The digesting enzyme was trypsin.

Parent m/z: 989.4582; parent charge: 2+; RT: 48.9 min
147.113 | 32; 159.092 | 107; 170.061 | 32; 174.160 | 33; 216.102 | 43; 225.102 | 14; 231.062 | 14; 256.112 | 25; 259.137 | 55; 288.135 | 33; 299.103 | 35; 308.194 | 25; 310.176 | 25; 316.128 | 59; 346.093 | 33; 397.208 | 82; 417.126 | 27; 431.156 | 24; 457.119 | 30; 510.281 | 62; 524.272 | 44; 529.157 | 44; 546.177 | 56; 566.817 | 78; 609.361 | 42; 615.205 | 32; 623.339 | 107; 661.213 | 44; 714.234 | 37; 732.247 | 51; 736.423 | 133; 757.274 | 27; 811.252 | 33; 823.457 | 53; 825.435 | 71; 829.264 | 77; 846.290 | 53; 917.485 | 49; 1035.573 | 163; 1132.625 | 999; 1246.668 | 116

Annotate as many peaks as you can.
{"147.113": "y1+", "310.176": "y2+", "397.208": "y3+", "609.361": "y5+", "825.435": "y7+", "1035.573": "y9+", "1132.625": "y10+", "566.817": "y10++", "1246.668": "y11+", "316.128": "b2+", "431.156": "b3+", "546.177": "b4+", "661.213": "b5+", "732.247": "b6+", "846.290": "b7+", "714.234": "b6-H2O+", "829.264": "b7-NH3+", "288.135": "a2+", "231.062": "int. DD", "308.194": "int. PPL", "417.126": "int. DDDA", "524.272": "int. PPLSE", "623.339": "int. PPLSEV", "159.092": "imm(W)"}

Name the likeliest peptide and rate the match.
{"WEDDDANPPLSEVISYK": "99%"}

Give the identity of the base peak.
That's y10+ at m/z 1132.625, in other words the last 10 residues (PPLSEVISYK), charge 1+.